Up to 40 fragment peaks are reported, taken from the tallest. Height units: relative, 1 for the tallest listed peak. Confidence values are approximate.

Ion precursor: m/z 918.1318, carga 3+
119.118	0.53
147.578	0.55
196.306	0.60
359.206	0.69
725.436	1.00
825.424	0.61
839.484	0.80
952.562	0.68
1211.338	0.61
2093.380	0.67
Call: QEDMPFMPDGTPIEIVLNPLGVPSR (prob. 60%)
Precursor neutral mass: 2751.374 Da
Annotation: y3 359.21, y7 725.44, y8 839.48, y9 952.56

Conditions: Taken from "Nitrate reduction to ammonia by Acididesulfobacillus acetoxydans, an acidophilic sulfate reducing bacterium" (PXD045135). Organism of origin: Acididesulfobacillus acetoxydans. The sample: strain: DSM 29876; material: cells; medium: anoxic basal medium with glycerol and yeast extract; time: mid-exponential phase; treatment: nitrate as electron acceptor (20 mM nitrate). Proteolysis was carried out with trypsin. Instrument: Orbitrap Exploris 480 (fragmentation by HCD).